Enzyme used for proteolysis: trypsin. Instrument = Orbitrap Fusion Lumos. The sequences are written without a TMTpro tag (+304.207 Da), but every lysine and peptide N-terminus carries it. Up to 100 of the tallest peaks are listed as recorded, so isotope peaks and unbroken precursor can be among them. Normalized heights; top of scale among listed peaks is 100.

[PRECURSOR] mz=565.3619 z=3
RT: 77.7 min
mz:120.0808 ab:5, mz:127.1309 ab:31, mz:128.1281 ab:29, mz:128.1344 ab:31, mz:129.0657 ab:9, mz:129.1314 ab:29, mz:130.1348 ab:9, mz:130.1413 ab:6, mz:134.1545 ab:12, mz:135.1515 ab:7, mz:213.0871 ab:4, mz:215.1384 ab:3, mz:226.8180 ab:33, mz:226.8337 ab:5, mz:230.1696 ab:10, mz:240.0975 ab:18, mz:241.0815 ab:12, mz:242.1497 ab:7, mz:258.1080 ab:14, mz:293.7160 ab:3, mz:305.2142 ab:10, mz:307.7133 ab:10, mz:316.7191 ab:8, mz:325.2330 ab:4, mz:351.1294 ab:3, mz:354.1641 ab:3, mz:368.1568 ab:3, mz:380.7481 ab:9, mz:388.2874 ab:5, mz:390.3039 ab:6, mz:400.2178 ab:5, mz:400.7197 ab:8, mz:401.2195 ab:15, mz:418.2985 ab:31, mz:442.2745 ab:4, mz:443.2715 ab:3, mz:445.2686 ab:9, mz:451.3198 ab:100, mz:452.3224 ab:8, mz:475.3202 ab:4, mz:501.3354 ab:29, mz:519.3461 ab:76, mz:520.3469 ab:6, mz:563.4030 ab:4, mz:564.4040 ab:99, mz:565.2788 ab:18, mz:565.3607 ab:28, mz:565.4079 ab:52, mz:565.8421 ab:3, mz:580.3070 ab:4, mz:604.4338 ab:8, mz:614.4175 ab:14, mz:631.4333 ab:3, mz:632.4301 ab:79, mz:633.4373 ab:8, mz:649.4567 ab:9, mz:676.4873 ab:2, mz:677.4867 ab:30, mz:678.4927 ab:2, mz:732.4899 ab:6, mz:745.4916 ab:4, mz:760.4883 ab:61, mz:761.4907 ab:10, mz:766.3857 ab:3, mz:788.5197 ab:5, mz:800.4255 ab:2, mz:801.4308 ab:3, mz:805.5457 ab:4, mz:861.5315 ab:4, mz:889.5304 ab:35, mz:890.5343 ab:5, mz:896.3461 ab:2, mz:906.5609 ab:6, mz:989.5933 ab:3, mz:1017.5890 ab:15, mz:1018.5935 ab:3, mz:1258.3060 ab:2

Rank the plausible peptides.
{"LTLQEQLLK": 0.99}

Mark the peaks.
reporter: 127.1309
reporter: 128.1281
reporter: 128.1344
reporter: 129.1314
reporter: 130.1348
reporter: 130.1413
reporter: 134.1545
reporter: 135.1515
internal-TL: 215.1384
internal-QE-H2O: 240.0975
internal-LQ: 242.1497
internal-QE: 258.1080
whole tag: 305.2142
a1: 390.3039
b1: 418.2985
y1: 451.3198
y1 M+1: 452.3224
b2-H2O: 501.3354
b2: 519.3461
b2 M+1: 520.3469
parent 3+: 565.3607
a3: 604.4338
b3-H2O: 614.4175
b3: 632.4301
b3 M+1: 633.4373
y3: 677.4867
y3 M+1: 678.4927
a4: 732.4899
b4: 760.4883
b4 M+1: 761.4907
y4-NH3: 788.5197
y4: 805.5457
a5: 861.5315
b5: 889.5304
b5 M+1: 890.5343
a6: 989.5933
b6: 1017.5890
b6 M+1: 1018.5935

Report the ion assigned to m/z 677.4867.
At m/z 677.4867: y3, corresponding to the last 3 residues (LLK), charge 1+.